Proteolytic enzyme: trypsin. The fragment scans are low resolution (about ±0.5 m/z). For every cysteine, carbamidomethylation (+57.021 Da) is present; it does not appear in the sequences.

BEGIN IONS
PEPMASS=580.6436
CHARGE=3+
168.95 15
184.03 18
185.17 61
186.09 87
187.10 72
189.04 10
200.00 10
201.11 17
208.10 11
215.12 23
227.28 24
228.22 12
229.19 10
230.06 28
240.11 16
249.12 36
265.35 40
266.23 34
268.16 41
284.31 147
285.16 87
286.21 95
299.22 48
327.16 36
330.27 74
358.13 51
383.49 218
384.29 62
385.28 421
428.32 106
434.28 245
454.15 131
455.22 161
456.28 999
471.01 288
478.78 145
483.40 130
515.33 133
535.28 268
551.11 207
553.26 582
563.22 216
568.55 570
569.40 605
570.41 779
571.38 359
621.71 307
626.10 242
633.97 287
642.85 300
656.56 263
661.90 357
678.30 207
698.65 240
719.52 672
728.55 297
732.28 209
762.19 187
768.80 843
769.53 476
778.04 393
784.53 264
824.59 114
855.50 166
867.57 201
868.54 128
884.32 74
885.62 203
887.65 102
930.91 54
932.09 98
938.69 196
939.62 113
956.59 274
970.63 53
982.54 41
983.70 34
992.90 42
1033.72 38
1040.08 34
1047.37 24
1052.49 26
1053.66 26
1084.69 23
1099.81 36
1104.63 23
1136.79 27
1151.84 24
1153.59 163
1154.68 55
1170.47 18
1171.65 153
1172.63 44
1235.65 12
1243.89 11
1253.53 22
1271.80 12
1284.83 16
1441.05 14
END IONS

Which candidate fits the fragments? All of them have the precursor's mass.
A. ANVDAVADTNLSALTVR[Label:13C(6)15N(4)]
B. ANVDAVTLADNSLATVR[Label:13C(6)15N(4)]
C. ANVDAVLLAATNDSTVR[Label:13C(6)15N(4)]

Option B.

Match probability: 0.99
Peak labels: 185.17 (y1), 284.31 (y2), 385.28 (y3), 456.28 (y4), 569.40 (y5), 656.56 (y6), 885.62 (y8), 956.59 (y9), 478.78 (y9++), 535.28 (y10++), 728.55 (y14++), 778.04 (y15++), 186.09 (b2), 570.41 (b6), 784.53 (b8), 855.50 (b9), 428.32 (b9++), 970.63 (b10), 1084.69 (b11), 1171.65 (b12), 1284.83 (b13), 642.85 (b13++), 678.30 (b14++), 434.28 (y8-H2O++), 268.16 (b3-NH3), 454.15 (b5-NH3), 553.26 (b6-NH3), 633.97 (b13-H2O++), 1153.59 (b12-H2O or y11-NH3), 571.38 (b6 iso1), 1172.63 (b12 iso1)